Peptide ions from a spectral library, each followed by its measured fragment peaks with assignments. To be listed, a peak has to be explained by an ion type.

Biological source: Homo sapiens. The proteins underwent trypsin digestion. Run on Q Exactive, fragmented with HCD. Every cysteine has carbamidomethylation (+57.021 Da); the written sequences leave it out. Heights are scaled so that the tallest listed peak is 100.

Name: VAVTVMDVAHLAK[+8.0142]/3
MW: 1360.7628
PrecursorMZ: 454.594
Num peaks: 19
104.05 14 immonium M
110.07 29 immonium H
137.12 9 y1-H2O
143.12 100 a2
155.13 9 y1
171.11 79 b2
226.16 10 y2
254.15 16 int. AVT-H2O
272.16 10 int. AVT
322.19 16 int. AHL
339.25 10 y3
346.14 9 int. VMD
353.22 9 b4-H2O
423.20 11 int. DVAH
476.31 18 y4
547.34 19 y5
646.41 14 y6
761.44 28 y7
892.48 37 y8
Probability: 0.98

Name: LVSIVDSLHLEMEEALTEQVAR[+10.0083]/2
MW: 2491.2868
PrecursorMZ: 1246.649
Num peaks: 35
110.07 47 immonium H
173.13 23 int. SI-CO
185.13 46 y1
185.16 33 a2
201.12 29 int. SI
213.16 55 b2
251.15 29 int. LH
256.16 20 y2
282.18 68 b3-H2O
300.19 96 b3
385.28 18 a4
395.26 49 b4-H2O
413.28 28 b4
415.22 20 int. SIVD
483.29 41 y4
612.33 18 y5
696.39 20 b7-H2O
713.38 37 y6
714.40 23 b7
826.47 27 y7
833.41 28 y14^2
897.50 44 y8
933.47 19 y16^2
964.55 53 b9
1026.55 29 y9
1077.63 36 b10
1140.57 20 y20^2
1155.59 39 y10
1206.66 29 b11
1237.65 32 p-H2O^2
1286.63 62 y11
1415.67 92 y12
1528.75 100 y13
1665.81 82 y14
1778.89 17 y15
Probability: 0.99